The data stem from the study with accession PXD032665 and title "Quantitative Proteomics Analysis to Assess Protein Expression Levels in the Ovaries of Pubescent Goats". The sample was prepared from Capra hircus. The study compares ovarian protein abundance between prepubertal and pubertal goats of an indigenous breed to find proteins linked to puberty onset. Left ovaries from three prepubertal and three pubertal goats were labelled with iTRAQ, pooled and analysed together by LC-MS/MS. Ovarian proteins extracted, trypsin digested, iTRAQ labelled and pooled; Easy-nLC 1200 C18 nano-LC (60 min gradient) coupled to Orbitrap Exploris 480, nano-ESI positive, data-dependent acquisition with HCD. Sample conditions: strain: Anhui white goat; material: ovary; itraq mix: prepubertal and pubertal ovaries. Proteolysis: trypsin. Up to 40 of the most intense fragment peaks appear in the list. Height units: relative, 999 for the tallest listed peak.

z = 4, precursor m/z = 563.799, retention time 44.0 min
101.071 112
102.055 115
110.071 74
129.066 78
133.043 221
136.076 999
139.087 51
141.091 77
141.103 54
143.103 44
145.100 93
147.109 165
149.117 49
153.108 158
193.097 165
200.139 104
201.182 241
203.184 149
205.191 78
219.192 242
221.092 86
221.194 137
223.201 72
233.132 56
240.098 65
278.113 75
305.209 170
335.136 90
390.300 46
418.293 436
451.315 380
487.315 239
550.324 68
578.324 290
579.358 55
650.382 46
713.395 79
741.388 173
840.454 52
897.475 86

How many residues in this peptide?
13 amino acid residues.

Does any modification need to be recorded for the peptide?
Yes, the peptide bears an iTRAQ 8-plex tag on the N-terminus, carbamidomethylation on C2 and an iTRAQ 8-plex tag on K13.

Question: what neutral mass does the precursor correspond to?
Subtract 1.00728 from the m/z and multiply the result by 4: 2251.167 Da.

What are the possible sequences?
[iTRAQ8plex]-LC[Carbamidomethyl]YVGYNIEQEQK[iTRAQ8plex], probability 0.99

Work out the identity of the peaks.
136.076 imm(Y)
418.293 b1
451.315 y1
578.324 b2
133.043 imm(C(cam))
741.388 b3
305.209 intact tag
193.097 internal GY-CO
102.055 imm(E)
101.071 imm(Q)
221.092 internal GY
897.475 b5
713.395 a3
278.113 internal YN
550.324 a2
840.454 b4
390.300 a1

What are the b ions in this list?
b1, b2, b3, b4 and b5.